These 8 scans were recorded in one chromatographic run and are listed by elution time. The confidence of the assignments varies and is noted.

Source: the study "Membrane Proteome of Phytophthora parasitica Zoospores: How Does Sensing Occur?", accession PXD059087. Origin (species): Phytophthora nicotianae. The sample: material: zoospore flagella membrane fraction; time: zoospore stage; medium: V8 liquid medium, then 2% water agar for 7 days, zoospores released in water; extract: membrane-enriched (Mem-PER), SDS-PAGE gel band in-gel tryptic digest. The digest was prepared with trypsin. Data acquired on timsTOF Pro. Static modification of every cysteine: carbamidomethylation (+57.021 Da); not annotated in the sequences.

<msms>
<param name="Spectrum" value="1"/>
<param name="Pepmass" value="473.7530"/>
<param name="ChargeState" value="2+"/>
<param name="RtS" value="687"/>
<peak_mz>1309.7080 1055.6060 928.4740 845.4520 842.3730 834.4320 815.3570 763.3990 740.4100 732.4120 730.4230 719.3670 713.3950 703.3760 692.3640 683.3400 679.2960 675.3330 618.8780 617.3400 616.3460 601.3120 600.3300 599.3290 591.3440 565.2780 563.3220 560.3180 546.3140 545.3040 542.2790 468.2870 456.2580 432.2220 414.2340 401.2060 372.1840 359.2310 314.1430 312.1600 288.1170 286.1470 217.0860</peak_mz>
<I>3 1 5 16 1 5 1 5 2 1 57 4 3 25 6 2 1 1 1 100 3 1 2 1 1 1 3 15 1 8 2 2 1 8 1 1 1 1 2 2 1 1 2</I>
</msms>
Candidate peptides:
1. ELSAIEQR via the M+1 peak: near certain
Elemental formula: C39H68N12O15 | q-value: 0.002 | Order not shown by the fragments: E1-L2, E6-R8
Explained peaks:
703.3760 → y6
432.2220 → y3
545.3040 → y4
616.3460 → y5
312.1600 → b3-H2O
401.2060 → b4
286.1470 → y2-NH3

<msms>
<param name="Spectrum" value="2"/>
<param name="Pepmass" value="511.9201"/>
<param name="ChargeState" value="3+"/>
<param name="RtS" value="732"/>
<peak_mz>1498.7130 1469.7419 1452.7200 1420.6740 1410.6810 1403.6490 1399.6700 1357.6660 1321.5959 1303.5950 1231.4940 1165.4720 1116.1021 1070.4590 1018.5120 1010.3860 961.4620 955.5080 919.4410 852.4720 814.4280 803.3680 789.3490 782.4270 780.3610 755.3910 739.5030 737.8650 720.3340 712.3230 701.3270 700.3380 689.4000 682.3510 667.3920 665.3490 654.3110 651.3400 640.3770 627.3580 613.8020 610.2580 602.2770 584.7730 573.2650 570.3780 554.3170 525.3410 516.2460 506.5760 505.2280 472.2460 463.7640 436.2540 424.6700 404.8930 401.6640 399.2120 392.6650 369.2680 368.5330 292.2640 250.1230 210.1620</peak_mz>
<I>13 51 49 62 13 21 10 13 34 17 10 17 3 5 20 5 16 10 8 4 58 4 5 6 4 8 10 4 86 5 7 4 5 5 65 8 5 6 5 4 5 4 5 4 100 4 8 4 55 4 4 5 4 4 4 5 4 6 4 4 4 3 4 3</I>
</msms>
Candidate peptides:
1. IVRPSNM(+15.99)FGPEDR: near certain
Elemental formula: C65H104N20O21S | Error: -1.4 ppm | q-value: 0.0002 | Order not shown by the fragments: P4-N6, P10-R13
Explained peaks:
573.2650 → y5
720.3340 → y6
667.3920 → b6
1420.6740 → y12
814.4280 → b7
516.2460 → y4
1321.5959 → y11
1403.6490 → y12-NH3
1018.5120 → b9
1303.5950 → y11-H2O
613.8020 → b11-H2O^2
472.2460 → b8-H2O^2
803.3680 → y7-CH4SO
369.2680 → b3

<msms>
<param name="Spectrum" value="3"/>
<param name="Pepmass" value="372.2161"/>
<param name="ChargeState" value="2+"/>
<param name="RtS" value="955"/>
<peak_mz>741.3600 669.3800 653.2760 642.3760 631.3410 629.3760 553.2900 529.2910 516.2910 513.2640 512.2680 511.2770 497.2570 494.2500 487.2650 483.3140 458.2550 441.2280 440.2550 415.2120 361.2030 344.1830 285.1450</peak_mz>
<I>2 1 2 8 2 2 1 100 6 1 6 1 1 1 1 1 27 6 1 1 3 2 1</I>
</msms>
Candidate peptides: unidentified

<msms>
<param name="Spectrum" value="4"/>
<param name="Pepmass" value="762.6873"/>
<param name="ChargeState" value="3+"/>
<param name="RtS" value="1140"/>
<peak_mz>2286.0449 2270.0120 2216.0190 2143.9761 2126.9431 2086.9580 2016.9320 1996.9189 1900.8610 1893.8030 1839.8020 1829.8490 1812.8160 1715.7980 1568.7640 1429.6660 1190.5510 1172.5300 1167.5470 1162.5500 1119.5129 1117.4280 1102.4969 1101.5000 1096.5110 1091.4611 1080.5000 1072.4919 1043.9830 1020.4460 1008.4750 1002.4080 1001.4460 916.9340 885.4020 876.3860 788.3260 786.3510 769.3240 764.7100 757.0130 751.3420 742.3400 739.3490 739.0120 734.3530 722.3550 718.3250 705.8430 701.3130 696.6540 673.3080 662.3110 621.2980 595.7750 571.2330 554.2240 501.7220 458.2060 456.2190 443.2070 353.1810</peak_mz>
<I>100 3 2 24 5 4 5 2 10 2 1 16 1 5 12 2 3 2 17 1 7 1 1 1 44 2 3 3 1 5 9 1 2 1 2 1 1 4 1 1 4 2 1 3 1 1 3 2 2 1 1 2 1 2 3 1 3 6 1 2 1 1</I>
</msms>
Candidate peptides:
1. AAGANAN(+0.98)FSASGVAPNYTYSHSK: toss-up
2. AAGAN(+0.98)ANFSASGVAPNYTYSHSK: toss-up
The site of the modification is ambiguous.
Explained peaks (best match):
2286.0449 → parent
1096.5110 → y9
2143.9761 → y21
1167.5470 → y10
1568.7640 → y15
1008.4750 → y19^2
1119.5129 → b13
1715.7980 → y16
1020.4460 → b12
2126.9431 → y21-NH3
2086.9580 → y20
757.0130 → parent-NH3^3
722.3550 → y6
739.3490 → y22^3 isotope
554.2240 → b7-NH3
1190.5510 → b14
1072.4919 → y21^2
718.3250 → b8
621.2980 → y5
885.4020 → y7
456.2190 → b6
705.8430 → y13^2
1172.5300 → b14-H2O
739.0120 → y22^3
662.3110 → y12^2
1162.5500 → a14
1812.8160 → y17-H2O
1043.9830 → y20^2
443.2070 → y7^2
788.3260 → b9-NH3
1102.4969 → b13-NH3
876.3860 → b10
1101.5000 → b13-H2O
1002.4080 → b12-H2O

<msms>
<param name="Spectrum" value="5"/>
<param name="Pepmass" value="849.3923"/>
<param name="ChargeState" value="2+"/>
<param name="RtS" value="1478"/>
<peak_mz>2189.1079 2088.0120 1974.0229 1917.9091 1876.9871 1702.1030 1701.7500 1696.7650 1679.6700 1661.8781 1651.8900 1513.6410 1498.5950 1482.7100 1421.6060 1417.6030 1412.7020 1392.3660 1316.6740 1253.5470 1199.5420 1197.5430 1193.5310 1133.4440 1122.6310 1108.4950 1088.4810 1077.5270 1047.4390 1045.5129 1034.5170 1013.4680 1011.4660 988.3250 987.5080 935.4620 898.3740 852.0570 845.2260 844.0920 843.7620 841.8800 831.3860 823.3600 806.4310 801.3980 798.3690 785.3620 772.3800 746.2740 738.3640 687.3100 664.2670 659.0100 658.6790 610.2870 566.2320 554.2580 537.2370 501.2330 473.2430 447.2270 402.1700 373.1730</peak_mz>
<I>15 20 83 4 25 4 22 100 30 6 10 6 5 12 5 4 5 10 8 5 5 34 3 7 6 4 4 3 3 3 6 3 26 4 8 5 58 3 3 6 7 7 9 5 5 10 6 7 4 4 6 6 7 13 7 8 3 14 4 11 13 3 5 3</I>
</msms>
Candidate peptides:
1. GASGEVWICQYN(+0.98)GQK: toss-up
2. GASGEVWICQYNGQ(+0.98)K: long shot
The site of the modification is ambiguous.
Explained peaks (best match):
898.3740 → y7
1197.5430 → y9
1011.4660 → y8
501.2330 → b6
610.2870 → y5
785.3620 → y13^2
687.3100 → b7
402.1700 → b5
1088.4810 → b10
447.2270 → y4
373.1730 → int(SGEV)

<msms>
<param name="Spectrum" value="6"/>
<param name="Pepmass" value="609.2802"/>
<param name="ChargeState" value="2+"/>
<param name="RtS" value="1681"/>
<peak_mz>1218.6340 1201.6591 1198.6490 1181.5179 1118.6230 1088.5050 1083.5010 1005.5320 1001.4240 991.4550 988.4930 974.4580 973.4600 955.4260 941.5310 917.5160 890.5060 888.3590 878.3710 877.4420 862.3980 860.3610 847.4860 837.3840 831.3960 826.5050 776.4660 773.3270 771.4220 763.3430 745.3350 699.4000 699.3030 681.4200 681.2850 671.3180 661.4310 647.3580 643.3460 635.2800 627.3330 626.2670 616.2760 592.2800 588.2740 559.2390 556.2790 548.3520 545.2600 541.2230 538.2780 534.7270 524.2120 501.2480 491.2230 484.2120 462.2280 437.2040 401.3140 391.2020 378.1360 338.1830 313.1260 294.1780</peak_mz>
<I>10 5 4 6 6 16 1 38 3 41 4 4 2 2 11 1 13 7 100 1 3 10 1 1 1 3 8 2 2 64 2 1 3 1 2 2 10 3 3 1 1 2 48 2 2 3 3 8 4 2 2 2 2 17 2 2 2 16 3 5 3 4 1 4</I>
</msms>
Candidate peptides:
1. EPIDFDYYR: near certain
Elemental formula: C57H76N12O18 | Error: +4.8 ppm | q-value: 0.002 | Order not shown by the fragments: Y8-R9
Explained peaks:
878.3710 → y6
763.3430 → y5
616.2760 → y4
991.4550 → y7
501.2480 → y3
1088.5050 → y8
437.2040 → b4-H2O
860.3610 → y6-H2O
338.1830 → y2
699.3030 → b6-H2O
745.3350 → y5-H2O

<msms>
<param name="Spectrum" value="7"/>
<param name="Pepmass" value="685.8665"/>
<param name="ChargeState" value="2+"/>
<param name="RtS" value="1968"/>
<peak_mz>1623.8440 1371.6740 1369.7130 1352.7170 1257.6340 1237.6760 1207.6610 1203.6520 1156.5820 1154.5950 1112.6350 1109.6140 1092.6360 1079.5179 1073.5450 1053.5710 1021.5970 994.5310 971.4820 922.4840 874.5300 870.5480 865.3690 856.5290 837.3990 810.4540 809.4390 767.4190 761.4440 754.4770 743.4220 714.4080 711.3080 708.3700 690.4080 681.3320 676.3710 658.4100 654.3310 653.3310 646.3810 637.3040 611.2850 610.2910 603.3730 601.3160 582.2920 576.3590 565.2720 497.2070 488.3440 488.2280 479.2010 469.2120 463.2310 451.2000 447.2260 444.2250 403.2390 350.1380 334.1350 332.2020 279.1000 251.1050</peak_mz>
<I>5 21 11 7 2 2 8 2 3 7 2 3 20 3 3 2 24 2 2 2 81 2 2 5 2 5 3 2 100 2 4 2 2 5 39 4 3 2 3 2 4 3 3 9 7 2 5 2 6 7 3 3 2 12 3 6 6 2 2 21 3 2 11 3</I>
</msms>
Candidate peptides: not identified

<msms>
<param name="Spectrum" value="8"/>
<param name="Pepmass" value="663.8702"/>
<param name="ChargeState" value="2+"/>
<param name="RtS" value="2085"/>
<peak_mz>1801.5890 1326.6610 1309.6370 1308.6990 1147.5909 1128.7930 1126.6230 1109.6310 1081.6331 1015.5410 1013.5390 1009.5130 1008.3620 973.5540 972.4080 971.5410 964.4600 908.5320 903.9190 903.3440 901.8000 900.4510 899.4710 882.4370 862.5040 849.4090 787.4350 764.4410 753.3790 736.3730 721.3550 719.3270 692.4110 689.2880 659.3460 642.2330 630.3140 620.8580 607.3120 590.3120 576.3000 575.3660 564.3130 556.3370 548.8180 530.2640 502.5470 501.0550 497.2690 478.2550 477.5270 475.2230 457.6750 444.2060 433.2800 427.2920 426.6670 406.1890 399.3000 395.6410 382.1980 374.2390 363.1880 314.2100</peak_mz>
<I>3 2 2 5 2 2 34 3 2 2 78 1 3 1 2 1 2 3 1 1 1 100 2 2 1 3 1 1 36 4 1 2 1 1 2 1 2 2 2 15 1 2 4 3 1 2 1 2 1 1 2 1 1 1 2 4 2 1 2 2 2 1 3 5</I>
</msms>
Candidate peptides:
1. SIILFYNLSQ(+0.98)K: very likely
Elemental formula: C63H99N13O18 | Error: +2.1 ppm | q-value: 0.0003 | Organism: Phytophthora nicotianae | Order not shown by the fragments: S1-I2, N7-L8, S9-K11
Explained peaks:
900.4510 → y7
1013.5390 → y8
753.3790 → y6
1126.6230 → y9
590.3120 → y5
314.2100 → b3
427.2920 → b4
363.1880 → y3
882.4370 → y7-H2O
399.3000 → a4